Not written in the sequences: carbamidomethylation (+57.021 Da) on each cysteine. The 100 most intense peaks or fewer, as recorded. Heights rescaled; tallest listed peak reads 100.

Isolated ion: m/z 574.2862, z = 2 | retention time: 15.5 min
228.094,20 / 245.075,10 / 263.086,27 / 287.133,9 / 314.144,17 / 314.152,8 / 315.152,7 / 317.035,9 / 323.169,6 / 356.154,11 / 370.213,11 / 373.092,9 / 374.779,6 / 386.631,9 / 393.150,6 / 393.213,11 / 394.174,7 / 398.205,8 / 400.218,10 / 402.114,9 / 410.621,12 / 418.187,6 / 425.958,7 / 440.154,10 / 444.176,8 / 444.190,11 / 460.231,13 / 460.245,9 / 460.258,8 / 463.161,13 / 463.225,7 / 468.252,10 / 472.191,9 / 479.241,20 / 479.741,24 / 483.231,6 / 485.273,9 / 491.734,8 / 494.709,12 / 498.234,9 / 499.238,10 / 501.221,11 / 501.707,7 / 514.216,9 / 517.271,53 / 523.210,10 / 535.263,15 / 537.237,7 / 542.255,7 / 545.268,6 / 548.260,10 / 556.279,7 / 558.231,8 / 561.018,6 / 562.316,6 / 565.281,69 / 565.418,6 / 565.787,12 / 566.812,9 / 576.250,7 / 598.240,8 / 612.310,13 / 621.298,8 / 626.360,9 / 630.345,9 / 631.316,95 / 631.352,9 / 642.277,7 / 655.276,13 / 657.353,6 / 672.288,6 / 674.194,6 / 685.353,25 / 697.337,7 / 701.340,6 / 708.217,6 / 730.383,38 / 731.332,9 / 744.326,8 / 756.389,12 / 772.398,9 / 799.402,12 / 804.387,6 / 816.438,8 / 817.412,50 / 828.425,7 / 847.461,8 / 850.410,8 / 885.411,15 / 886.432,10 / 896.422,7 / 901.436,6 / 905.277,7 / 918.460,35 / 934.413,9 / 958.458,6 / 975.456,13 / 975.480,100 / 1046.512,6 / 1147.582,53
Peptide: TAGTSVNGGVRE 99%
Chemical formula: C45H78N16O19; Calculated monoisotopic mass: 1146.5629 Da; Bond coverage: 8 of 11; Protein: TonB-dependent receptor (CCNA_00138, A0A0H3C625); Location: 403-414; Cleavage: one end was not made by the enzyme
Peak identities:
- y4+, 460.258
- y7+, 730.383
- y8+, 817.412
- y9+, 918.460
- y10+, 975.480
- y11+, 1046.512
- b5+, 418.187
- b6+, 517.271
- b7+, 631.316
- y2-NH3+, 287.133
- y8-H2O+, 799.402
- y9-NH3+, 901.436
- y10-NH3+, 958.458
- y10-H2O++, 479.241
- y10-NH3++, 479.741
- p-H2O++, 565.281
- p-H2O++ isotope, 565.787

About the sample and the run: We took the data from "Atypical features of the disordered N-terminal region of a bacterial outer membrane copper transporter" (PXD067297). Source species: Caulobacter vibrioides NA1000. Protease used: trypsin. The mass spectrometer was timsTOF Pro.